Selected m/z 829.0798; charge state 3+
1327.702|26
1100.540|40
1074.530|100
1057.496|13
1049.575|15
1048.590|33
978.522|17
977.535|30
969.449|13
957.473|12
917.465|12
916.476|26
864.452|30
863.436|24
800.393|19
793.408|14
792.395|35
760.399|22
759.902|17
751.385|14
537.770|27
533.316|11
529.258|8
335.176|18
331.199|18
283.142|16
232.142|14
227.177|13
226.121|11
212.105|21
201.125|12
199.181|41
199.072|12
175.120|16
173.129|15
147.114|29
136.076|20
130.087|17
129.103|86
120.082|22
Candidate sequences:
* LISGEHVGALAM(+15.99)SEPNAGSDVVGMK: 0.90
Modifications: oxidation on M12
Molecular formula: C104H173N29O37S2
Calculated monoisotopic mass: 2484.1989 Da
Precursor mass error: +7.5 ppm
Matched intensity: 62%
Stretches of unproven order: S3-A9, M12-E14, P15-N16, G18-D20, G23-M24
Assigned peaks: {"y1": 147.114, "y3": 335.176, "y5": 533.316, "y8": 792.395, "y9": 863.436, "y11": 1074.530, "y11++": 537.770, "b2": 227.177, "b9": 864.452, "b10": 977.535, "b11": 1048.590, "y1-H2O": 129.103, "y1-NH3": 130.087, "y11-NH3": 1057.496, "y11-NH3++": 529.258, "a2": 199.181, "int(IS-CO)": 173.129, "int(IS)": 201.125, "int(PN)": 212.105, "int(PNA)": 283.142}

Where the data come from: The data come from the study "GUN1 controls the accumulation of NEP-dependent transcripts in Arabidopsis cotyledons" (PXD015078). The sample under study is from Arabidopsis thaliana. Recorded for this sample: strain: Col-0; genotype: wild type; material: seedlings (cotyledons); treatment: none (no lincomycin); time: 6 days after sowing; extract: soluble protein fraction. The sample was digested using trypsin. The mass spectrometer was Q Exactive.